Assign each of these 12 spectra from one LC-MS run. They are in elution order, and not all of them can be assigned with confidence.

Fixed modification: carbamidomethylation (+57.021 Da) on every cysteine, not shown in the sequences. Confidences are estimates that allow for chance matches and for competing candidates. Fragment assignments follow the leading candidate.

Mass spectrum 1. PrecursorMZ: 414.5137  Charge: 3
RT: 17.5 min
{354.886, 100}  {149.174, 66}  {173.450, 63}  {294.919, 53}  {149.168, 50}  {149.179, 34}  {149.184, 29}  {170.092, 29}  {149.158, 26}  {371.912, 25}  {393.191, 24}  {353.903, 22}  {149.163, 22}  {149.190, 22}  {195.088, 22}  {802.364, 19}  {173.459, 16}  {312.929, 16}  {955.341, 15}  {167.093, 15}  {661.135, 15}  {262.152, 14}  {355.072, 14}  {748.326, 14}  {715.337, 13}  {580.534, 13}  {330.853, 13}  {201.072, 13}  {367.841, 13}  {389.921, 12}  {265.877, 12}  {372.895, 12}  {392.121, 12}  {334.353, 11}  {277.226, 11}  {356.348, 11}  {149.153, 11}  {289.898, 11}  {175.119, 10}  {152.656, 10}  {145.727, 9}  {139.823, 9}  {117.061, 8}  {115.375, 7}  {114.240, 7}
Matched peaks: y1 +R 175.119, y2 +S 262.152, y3 +M 393.191, y6 +GQH 715.337, y7 +S 802.364
Sequences that fit:
- NMGHSGQHMSR	0.85
- something unlisted	0.15
Modifications: none
Elemental formula: C47H76N20O16S2
Error: +0.3 ppm
Bonds covered: 5 of 10

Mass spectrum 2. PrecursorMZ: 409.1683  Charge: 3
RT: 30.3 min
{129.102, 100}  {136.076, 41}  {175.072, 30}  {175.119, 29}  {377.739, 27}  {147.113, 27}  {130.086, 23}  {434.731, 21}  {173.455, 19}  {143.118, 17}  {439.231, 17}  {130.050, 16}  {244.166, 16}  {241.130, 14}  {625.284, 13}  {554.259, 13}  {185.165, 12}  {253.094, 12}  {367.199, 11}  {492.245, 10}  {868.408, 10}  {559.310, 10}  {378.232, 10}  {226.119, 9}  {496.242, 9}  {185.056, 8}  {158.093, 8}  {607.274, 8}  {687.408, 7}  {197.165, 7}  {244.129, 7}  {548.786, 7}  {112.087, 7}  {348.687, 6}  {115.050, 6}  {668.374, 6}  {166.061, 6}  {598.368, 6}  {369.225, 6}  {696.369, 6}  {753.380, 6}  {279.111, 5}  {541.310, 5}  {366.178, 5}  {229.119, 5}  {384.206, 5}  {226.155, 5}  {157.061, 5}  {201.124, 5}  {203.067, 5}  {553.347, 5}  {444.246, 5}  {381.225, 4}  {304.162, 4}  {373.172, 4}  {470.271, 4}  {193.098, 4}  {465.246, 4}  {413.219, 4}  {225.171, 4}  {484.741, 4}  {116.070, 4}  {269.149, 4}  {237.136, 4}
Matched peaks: no assignments
Sequences that fit: no reliable match

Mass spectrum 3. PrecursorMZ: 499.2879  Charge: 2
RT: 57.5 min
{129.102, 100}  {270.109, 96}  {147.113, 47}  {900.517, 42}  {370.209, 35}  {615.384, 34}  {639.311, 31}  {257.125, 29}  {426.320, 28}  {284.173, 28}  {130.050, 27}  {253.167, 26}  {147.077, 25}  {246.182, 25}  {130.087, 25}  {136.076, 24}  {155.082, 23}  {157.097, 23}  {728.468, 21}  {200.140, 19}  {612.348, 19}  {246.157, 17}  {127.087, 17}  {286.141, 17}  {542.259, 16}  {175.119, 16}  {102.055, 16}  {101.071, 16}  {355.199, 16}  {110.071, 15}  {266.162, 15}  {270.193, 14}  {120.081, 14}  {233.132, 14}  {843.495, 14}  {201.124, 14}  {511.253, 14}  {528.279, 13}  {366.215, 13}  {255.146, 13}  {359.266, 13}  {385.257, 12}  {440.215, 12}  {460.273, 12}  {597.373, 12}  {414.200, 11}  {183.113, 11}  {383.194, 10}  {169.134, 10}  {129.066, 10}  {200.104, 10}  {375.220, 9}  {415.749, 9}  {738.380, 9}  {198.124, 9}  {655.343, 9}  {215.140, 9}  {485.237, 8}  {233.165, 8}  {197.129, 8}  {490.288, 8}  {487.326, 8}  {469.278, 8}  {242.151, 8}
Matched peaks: y1 +K 147.113, y2 +V 246.182, y3 +I 359.266, y4 +Q 487.326, y6 +GA 615.384, y7 +L 728.468, y8 +D 843.495, y9 +G 900.517, b2 +PG 155.082, b3 +D 270.109, b4 +L 383.194, b5 +G 440.215, b6 +A 511.253, b7 +Q 639.311, y1-H2O 129.102, y1-NH3 130.087, a2 127.087, a4 355.199, p-H2O 2+ 490.288, int LGA 242.151, int GAQ 257.125, int GDL 286.141, int LGAQ 370.209, imm Q 101.071
Sequences that fit:
- PGDLGAQIVK	0.90
Modifications: none
Elemental formula: C44H76N12O14
Error: +0.9 ppm
Bonds covered: 9 of 9

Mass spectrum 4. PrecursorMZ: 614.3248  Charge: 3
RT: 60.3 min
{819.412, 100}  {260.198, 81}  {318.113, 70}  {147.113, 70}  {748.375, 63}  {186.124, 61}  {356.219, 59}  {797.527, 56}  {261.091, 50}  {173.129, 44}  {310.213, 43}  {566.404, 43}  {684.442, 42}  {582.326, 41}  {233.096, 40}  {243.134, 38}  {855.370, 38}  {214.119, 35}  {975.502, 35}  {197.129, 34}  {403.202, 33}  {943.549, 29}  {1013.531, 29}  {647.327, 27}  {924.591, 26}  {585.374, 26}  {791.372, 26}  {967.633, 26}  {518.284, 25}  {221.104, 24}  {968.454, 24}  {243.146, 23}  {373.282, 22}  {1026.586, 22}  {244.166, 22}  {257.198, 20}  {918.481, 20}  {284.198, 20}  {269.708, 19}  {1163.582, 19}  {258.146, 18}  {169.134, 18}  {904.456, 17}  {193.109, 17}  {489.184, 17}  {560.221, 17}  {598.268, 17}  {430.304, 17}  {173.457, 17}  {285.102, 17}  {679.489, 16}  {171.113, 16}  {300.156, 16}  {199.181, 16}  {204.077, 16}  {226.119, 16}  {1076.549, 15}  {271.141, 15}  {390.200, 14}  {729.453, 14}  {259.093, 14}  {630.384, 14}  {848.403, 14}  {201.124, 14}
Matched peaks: no assignments
Sequences that fit: unknown
Seems to contain ions of: KKPVIISTGVATEEEIK/3 at m/z 614.69, with y1 147.113, b2 257.198, y2 260.198, y4 518.284, b5 566.404, y5 647.327, b6 679.489, y6 748.375, y7 819.412, y8 918.481, b9 924.591, y9 975.502, y10 1076.549, y11 1163.582

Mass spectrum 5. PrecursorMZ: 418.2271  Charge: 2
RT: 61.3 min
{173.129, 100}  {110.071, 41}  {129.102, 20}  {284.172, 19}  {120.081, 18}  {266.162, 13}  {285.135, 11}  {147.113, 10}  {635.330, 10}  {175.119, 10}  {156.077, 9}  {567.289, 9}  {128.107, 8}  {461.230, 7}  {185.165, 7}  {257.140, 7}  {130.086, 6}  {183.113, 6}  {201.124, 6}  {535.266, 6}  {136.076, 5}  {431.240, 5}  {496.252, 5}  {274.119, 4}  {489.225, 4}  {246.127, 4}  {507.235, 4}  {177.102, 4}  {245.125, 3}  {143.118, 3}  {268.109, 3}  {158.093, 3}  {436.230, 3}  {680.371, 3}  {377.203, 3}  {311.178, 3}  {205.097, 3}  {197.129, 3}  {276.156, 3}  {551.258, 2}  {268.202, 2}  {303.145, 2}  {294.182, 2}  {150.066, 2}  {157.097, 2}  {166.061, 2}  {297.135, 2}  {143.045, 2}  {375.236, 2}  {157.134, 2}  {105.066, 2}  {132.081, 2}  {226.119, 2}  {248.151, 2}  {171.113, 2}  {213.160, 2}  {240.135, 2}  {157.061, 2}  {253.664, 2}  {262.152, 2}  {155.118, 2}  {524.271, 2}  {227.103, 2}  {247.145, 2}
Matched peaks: no assignments
Sequences that fit: not identified

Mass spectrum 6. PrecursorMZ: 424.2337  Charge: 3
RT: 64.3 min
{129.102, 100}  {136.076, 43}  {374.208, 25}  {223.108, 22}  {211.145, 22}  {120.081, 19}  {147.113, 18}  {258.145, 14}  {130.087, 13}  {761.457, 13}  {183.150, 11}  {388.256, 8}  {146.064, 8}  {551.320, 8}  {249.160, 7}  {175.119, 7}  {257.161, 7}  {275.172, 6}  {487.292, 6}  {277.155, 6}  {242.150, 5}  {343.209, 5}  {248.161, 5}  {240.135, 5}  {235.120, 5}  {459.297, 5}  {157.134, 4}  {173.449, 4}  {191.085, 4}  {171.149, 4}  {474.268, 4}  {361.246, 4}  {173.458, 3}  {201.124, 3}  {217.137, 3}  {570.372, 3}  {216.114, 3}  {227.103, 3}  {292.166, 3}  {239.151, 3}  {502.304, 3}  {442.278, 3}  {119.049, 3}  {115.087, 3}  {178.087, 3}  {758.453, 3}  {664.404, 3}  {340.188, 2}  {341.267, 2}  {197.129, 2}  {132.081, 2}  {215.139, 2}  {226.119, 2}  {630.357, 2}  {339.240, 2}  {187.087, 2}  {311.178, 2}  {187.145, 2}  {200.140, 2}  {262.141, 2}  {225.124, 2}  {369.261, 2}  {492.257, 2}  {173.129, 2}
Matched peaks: y1 +K 147.113, y2 +Q 275.172, y3 +L 388.256, y4 +Y 551.320, y5 +L 664.404, y6 +P 761.457, y1-H2O 129.102, y1-NH3 130.087, y2-H2O 257.161, y2-NH3 258.145, a2 191.085, int KPL 339.240, int PLY 374.208, int PLYL 487.292, int YKPL 502.304, imm Y 136.076
Sequences that fit:
- MSYKPLYLQK	0.98
Modifications: none
Elemental formula: C60H95N13O15S
Error: +0.1 ppm
Bonds covered: 6 of 9

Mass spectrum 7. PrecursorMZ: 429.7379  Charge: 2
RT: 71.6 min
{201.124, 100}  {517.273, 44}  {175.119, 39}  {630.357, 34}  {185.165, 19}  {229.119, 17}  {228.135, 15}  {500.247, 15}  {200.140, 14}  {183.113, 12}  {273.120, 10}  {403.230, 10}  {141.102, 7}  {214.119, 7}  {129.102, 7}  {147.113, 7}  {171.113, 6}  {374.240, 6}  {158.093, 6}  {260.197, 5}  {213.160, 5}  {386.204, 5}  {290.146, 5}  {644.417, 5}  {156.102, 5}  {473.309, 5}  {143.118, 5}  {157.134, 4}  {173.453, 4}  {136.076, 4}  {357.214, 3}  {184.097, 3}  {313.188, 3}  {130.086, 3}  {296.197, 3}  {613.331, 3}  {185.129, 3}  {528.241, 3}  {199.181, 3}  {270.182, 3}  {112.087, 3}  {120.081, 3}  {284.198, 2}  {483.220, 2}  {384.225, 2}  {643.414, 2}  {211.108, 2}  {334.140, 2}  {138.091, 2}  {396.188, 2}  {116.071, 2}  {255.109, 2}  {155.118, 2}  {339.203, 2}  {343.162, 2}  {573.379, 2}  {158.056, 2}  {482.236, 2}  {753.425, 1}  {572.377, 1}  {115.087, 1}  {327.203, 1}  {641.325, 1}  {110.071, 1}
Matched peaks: y1 +R 175.119, y2 +D 290.146, y3 +L 403.230, y4 +N 517.273, y5 +I 630.357, b2 +DL 229.119, y1-NH3 158.093, y2-NH3 273.120, y3-NH3 386.204, y4-NH3 500.247, y5-NH3 613.331, b2-H2O 211.108, a2 201.124, int IN-CO 200.140, int IN 228.135, int NLD 343.162, imm R-NH3 112.087
Sequences that fit:
- DLINLDR	0.85
- something unlisted	0.15
Modifications: none
Elemental formula: C36H63N11O13
Error: +0.7 ppm
Bonds covered: 5 of 6
Another precursor seems to contribute: VLAVVNLK/2 at m/z 428.29, with y1 147.113, b2 213.160, y2 260.197, b3 284.198, y3 374.240, y4 473.309, y5 572.377, y6 643.414

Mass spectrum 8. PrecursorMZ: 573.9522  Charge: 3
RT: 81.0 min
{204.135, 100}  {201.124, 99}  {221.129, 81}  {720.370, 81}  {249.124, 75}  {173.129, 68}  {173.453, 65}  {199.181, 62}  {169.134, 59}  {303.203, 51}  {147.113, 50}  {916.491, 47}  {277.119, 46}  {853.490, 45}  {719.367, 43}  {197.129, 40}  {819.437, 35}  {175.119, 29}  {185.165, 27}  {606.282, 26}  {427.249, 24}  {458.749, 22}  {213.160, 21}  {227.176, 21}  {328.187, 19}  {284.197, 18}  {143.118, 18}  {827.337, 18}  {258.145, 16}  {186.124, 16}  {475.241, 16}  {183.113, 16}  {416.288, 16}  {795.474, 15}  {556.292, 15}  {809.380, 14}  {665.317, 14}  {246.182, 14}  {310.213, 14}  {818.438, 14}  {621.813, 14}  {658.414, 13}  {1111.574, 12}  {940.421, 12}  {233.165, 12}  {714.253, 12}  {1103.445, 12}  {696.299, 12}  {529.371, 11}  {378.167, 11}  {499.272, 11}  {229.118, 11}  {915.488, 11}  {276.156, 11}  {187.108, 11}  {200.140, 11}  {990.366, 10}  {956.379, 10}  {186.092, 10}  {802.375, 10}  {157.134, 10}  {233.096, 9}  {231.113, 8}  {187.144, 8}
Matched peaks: no assignments
Sequences that fit: no reliable match
Seems to contain ions of: VTFEMDSNHELIVGK/3 at m/z 573.62, with y1 147.113, b2 201.124, y2 204.135, y3 303.203, y4 416.288, y5 529.371, y6 658.414, y7 795.474, y10 1111.574

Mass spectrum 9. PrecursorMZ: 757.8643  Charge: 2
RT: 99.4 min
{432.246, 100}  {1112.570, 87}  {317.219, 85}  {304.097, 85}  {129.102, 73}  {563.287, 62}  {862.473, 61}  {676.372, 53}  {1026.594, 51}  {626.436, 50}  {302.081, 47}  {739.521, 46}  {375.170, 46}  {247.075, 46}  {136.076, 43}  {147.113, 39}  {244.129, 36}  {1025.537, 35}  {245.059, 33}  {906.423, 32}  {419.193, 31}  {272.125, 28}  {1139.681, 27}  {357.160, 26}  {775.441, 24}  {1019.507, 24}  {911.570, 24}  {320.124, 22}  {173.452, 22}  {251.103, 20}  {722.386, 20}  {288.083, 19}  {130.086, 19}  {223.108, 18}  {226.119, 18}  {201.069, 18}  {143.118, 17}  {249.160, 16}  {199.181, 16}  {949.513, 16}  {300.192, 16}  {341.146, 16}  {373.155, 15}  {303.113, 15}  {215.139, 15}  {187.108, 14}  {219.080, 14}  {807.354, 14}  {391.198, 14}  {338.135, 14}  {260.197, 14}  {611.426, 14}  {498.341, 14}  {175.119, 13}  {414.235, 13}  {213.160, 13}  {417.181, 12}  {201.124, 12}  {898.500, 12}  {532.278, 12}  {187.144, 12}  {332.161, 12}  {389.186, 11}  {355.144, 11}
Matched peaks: no assignments
Sequences that fit: no confident match

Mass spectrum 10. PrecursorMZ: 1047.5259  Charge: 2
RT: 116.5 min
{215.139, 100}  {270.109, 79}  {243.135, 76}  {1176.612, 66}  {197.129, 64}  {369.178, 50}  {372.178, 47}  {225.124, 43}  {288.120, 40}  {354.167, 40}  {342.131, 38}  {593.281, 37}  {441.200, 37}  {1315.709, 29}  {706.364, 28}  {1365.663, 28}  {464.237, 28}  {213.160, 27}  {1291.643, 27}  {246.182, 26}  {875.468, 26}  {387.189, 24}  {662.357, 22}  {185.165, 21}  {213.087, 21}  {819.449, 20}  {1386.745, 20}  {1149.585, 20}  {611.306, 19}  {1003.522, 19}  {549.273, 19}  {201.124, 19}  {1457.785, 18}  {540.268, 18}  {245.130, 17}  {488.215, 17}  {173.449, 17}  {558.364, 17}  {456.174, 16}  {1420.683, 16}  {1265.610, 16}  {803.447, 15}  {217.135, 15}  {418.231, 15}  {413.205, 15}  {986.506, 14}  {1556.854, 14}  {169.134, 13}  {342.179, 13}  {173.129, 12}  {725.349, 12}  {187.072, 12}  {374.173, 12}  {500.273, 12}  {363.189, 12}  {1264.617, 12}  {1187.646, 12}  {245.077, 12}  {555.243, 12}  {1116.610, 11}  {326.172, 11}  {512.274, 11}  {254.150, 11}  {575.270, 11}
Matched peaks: no assignments
Sequences that fit: unassigned
Seems to contain ions of: DATVLEVTDGCLLIETSEK/2 at m/z 1047.02, with b2 187.072, b3 288.120, y3 363.189, b4 387.189, y4 464.237, b5 500.273, y5 593.281, y6 706.364, y7 819.449, y10 1149.585, y11 1264.617, y12 1365.663

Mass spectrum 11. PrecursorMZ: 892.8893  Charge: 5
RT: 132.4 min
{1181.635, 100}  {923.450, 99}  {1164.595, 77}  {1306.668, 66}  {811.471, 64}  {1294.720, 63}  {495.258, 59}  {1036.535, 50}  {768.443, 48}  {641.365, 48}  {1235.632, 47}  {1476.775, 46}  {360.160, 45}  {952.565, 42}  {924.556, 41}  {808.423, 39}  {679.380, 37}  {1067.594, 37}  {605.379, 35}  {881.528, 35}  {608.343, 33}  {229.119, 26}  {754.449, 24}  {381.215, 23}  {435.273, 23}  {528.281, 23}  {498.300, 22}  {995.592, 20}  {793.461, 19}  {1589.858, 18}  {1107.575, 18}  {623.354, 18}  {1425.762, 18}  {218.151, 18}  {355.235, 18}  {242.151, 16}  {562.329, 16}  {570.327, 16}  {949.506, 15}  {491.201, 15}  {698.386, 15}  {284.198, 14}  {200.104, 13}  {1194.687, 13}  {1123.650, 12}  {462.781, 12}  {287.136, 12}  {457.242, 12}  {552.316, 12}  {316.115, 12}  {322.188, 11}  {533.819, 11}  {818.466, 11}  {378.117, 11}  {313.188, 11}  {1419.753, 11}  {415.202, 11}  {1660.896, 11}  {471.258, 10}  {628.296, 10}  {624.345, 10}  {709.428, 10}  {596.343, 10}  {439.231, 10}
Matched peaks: no assignments
Sequences that fit: no reliable match
Seems to contain ions of: LDMMLNDALYGILFR/2 at m/z 892.96, with b2 229.119, y2 322.188, b3 360.160, y3 435.273, b4 491.201, y5 605.379, y6 768.443, y7 881.528, y8 952.565, y9 1067.594, y10 1181.635, y11 1294.720, y12 1425.762

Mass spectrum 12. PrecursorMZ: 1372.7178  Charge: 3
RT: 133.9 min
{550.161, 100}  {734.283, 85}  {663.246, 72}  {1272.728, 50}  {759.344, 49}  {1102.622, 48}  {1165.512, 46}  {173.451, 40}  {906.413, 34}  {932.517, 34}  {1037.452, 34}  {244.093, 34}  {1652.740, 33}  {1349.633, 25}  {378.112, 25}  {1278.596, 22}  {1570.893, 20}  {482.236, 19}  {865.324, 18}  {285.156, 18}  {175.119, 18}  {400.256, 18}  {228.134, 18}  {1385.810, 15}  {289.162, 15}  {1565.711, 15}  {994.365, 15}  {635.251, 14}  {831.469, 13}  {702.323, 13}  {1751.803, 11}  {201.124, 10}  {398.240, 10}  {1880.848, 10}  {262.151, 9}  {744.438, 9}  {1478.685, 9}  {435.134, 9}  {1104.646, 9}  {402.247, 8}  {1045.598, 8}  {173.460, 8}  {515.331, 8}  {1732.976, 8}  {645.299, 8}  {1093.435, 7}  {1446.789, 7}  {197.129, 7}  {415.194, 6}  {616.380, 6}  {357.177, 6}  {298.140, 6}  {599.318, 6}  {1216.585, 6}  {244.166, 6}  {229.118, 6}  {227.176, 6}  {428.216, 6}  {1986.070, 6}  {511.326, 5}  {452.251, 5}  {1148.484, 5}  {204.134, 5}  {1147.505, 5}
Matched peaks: no assignments
Sequences that fit: no peptide assigned

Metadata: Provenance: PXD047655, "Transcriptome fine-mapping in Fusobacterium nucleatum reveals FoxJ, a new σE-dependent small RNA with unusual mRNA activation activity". The sample material stems from Fusobacterium nucleatum subsp. nucleatum ATCC 23726. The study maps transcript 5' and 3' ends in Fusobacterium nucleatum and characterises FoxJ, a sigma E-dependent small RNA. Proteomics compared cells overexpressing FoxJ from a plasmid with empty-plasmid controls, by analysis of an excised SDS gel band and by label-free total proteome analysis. Recorded for this sample: strain: ATCC 23726; material: cells; genome: NZ_CP028109.1. Proteins were proteolysed with trypsin. MS/MS on Orbitrap Fusion, fragmentation by HCD.